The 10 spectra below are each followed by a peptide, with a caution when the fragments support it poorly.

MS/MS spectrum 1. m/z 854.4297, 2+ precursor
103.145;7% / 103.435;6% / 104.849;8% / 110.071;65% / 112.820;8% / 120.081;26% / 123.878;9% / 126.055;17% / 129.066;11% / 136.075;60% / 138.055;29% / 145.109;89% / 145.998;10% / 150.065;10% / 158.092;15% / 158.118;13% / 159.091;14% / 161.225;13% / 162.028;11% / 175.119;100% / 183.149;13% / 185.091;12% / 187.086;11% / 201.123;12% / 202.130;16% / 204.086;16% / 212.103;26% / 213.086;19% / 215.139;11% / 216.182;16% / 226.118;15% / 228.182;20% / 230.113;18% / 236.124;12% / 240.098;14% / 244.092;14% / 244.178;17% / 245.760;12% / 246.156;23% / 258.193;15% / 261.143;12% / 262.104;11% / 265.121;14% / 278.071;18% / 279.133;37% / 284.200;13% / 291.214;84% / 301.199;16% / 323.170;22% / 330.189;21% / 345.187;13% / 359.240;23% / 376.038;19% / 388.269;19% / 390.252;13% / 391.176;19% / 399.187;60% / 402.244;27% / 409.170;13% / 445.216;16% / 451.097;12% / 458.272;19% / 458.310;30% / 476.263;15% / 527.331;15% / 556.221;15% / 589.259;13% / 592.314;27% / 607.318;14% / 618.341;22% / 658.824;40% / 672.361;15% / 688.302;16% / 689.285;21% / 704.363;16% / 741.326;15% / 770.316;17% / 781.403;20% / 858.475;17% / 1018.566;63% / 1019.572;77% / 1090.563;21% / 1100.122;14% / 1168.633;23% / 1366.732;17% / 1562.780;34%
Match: unknown

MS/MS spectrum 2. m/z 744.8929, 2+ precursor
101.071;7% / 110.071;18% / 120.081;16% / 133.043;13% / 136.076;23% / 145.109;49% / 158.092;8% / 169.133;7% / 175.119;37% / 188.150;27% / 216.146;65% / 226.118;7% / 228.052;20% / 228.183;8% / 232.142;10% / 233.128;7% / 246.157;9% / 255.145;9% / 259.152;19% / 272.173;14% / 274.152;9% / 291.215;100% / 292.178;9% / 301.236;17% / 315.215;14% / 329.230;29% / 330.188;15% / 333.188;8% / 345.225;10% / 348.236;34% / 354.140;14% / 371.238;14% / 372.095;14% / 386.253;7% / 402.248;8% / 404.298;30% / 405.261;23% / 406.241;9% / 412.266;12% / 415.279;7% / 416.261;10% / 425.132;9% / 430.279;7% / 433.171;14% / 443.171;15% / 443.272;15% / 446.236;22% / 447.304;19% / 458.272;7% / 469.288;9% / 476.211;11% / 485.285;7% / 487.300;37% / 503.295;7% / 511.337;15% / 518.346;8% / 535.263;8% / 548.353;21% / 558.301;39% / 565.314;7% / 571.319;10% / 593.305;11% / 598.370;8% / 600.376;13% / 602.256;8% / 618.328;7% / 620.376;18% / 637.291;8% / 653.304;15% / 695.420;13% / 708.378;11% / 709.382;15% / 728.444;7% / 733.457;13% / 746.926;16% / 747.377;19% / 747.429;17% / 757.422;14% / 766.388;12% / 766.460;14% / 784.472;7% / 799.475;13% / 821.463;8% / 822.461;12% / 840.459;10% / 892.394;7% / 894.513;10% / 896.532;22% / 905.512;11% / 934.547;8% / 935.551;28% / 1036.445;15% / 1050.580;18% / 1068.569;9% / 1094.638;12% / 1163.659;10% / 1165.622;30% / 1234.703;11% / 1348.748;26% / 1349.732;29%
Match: unknown

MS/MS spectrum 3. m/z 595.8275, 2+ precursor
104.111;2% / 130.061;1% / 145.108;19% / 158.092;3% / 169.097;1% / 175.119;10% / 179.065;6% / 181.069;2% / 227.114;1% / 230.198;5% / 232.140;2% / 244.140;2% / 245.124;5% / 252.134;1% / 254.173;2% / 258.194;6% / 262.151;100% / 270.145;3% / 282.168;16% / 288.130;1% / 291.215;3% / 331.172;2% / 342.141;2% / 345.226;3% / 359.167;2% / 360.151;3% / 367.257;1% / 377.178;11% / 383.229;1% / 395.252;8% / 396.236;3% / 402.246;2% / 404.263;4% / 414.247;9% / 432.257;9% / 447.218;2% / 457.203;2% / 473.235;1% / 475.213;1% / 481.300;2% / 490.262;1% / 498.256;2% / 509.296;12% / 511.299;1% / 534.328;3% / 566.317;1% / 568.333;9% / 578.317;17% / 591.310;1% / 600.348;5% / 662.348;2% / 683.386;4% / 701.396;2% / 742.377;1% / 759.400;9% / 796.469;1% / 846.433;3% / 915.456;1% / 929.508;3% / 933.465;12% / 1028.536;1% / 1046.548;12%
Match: no peptide assigned

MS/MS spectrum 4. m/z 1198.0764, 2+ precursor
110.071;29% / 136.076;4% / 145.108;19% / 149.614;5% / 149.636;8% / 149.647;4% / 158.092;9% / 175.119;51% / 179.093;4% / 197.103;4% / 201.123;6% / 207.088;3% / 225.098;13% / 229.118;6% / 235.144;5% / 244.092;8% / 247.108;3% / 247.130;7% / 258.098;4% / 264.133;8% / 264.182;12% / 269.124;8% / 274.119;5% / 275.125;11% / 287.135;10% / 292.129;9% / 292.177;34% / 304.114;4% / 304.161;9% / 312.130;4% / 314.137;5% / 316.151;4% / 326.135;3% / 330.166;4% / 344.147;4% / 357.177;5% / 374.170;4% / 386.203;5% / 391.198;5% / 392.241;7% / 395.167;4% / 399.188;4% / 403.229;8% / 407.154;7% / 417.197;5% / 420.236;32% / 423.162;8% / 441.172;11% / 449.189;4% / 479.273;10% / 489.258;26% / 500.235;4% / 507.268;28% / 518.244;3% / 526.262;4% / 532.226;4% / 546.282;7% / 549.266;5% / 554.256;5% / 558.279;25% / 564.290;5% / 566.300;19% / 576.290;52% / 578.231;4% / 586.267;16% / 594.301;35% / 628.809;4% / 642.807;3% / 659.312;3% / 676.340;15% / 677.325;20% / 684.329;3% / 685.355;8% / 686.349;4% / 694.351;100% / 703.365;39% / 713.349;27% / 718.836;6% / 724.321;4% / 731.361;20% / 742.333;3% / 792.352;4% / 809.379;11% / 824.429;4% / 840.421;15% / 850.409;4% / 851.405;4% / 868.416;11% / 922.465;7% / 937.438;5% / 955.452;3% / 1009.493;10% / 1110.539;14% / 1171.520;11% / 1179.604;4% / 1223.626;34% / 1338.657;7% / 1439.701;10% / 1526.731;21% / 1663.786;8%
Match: unidentified

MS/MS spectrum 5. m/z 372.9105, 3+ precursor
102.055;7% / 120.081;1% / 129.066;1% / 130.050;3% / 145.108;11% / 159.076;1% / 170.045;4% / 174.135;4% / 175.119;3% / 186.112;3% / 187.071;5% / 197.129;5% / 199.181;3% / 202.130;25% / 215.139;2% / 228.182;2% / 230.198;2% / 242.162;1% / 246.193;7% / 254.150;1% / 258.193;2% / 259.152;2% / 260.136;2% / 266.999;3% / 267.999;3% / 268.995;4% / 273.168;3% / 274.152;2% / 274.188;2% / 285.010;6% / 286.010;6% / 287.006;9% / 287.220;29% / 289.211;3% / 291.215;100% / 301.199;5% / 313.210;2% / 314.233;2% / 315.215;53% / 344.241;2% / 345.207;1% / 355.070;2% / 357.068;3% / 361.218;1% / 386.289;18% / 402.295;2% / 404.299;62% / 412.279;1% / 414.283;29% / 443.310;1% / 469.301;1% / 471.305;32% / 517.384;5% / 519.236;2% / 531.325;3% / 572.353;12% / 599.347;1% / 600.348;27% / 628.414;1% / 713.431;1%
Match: unidentified

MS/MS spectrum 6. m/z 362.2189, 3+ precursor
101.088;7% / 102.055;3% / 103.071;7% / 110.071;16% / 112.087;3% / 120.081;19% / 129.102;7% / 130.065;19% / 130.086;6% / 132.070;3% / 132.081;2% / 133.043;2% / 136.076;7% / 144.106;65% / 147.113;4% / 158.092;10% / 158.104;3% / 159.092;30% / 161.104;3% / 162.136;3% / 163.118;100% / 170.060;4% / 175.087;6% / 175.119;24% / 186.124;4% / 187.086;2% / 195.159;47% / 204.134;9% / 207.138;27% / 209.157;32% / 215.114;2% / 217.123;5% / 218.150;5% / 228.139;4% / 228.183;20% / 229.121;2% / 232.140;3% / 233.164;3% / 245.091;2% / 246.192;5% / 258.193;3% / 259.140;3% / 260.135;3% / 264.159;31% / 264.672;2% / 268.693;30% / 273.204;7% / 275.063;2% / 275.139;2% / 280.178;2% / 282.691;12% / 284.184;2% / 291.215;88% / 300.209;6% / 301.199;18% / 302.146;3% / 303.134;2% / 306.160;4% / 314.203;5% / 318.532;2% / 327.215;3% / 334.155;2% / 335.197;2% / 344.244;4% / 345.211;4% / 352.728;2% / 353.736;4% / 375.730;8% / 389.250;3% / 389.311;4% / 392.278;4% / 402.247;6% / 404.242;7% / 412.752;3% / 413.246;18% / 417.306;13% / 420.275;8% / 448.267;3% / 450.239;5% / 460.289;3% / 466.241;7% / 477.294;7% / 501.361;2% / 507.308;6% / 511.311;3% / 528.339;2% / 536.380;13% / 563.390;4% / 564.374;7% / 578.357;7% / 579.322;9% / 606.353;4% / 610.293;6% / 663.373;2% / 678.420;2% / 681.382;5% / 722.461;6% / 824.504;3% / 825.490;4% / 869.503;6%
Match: none found

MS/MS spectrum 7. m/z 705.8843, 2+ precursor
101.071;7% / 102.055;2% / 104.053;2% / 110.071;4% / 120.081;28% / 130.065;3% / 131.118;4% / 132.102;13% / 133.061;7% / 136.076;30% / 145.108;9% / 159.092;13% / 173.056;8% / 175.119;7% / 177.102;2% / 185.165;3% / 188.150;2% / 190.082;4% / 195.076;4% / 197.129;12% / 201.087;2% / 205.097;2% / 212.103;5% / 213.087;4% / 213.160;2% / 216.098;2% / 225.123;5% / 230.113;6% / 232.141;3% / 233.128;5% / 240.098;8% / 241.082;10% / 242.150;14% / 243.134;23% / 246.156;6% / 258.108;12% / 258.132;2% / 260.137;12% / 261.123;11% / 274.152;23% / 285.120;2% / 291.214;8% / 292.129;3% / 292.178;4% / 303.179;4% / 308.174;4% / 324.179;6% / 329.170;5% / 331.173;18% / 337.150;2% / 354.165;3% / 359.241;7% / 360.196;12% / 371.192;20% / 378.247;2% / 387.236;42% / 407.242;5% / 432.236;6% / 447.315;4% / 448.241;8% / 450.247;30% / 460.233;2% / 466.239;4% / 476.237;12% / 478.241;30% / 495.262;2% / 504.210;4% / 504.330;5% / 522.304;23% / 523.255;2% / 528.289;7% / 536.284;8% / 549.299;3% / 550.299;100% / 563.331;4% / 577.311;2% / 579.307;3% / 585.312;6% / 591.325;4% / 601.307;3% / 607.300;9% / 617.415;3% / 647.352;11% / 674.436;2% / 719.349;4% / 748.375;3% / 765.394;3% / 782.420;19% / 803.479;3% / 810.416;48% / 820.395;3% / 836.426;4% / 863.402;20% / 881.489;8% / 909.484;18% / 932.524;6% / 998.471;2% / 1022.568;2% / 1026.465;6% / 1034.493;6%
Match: unidentified

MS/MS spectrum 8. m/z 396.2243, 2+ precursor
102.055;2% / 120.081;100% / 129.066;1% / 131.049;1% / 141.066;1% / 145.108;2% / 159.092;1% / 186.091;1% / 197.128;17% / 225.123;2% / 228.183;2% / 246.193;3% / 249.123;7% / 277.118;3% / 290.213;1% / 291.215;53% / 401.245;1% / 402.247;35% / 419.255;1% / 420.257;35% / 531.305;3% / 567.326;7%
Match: unassigned

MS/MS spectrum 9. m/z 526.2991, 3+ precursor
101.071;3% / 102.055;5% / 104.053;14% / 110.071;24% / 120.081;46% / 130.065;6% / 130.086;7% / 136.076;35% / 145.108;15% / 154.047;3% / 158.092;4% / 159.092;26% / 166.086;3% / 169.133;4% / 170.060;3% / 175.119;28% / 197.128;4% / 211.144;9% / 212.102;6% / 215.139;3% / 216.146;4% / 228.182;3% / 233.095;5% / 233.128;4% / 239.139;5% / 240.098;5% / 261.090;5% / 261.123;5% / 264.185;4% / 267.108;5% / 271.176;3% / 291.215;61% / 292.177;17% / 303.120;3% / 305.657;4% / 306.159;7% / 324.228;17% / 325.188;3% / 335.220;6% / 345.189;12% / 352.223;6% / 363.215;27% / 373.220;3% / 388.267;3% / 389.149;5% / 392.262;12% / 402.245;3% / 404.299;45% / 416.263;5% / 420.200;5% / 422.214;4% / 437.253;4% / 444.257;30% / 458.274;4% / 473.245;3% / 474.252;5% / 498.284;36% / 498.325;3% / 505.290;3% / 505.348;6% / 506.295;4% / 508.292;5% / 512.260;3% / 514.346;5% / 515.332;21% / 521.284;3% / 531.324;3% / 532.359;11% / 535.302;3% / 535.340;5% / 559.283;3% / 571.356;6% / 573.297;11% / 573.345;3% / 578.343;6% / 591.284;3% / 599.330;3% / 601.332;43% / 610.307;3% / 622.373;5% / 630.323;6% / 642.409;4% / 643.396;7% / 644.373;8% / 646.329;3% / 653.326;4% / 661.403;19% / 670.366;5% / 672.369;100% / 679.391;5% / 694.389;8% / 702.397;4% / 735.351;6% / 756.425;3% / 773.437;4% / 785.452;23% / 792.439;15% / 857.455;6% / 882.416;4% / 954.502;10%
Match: unknown

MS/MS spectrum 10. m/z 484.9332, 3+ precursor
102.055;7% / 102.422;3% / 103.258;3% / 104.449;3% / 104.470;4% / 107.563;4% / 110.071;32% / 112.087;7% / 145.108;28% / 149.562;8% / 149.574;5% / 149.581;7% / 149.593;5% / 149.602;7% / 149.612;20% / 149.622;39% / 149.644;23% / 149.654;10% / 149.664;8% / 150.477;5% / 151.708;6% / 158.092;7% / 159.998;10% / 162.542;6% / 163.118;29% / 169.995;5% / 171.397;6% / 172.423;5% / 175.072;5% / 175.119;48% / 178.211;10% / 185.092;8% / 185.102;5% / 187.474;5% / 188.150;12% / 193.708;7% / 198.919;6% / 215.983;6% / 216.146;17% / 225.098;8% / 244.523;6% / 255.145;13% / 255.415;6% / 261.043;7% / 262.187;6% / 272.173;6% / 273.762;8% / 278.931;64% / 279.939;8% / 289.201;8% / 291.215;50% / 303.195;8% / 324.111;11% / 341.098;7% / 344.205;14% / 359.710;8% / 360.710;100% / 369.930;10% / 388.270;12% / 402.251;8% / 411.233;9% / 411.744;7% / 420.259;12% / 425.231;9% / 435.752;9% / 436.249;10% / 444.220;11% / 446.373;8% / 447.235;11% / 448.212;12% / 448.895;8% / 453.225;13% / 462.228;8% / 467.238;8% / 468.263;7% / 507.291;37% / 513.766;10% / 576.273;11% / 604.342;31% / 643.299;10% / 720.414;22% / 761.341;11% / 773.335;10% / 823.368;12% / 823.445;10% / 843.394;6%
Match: [iTRAQ4plex]-K[iTRAQ4plex]STDEPSEK[iTRAQ4plex]
Confidence: 0.75
Close rivals: something else 0.25
What each peak is: E immonium at 102.055, tag ion at 145.108, y1 at 291.215, b3++ at 303.195, b4++ at 360.710, y2-H2O at 402.251, y2 at 420.259, b5++ at 425.231, y3 at 507.291, y4 at 604.342, b4 at 720.414

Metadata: This one is from Mus musculus. Peptides were produced with trypsin as the protease. MS used: Q Exactive.